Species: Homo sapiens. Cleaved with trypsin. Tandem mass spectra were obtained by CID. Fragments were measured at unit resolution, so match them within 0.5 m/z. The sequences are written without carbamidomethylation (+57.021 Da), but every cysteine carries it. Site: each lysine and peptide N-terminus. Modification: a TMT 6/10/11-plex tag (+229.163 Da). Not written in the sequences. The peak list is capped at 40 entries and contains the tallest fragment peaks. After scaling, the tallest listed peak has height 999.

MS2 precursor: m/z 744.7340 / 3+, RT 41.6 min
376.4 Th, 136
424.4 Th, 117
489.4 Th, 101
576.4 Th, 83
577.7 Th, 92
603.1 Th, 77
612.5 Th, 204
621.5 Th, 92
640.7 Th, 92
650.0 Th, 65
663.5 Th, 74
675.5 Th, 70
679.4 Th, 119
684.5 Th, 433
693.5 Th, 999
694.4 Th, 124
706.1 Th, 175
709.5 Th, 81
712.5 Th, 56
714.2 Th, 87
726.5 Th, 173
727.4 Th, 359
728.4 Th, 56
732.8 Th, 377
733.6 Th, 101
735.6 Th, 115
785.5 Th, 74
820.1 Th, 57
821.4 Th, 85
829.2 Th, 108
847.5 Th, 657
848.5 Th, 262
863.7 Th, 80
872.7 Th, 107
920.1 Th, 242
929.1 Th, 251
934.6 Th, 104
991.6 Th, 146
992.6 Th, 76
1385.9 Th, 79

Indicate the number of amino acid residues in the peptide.
19 residues long.

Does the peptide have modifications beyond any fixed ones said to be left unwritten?
Negative.

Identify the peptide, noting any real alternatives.
HPASLTSSGSSGSPSSSIK (confidence 0.99)

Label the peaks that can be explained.
y1 (376.4); y6 2+ (424.4); y2 (489.4); y3 (576.4); b10 2+ (577.7); b11 2+ (621.5); b12 2+ (650.0); y4 (663.5); b13-H2O 2+ (684.5); b13 2+ (693.5); b14-H2O 2+ (732.8); b5 (735.6); b15 2+ (785.5); b16-H2O 2+ (820.1); b16 2+ (829.2); y6 (847.5); y6 iso1 (848.5); b17-H2O 2+ (863.7); b17 2+ (872.7); b18-H2O 2+ (920.1); b18 2+ (929.1); y7 (934.6); y8 (991.6); b13 (1385.9)

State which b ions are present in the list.
b5, b10, b11, b12, b13, b15, b16, b17 and b18.

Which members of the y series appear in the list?
y1, y2, y3, y4, y6, y7 and y8.

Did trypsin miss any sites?
No missed sites.

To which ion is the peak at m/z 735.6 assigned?
That's b5 at m/z 735.6, in other words the first 5 residues (HPASL), charge 1+.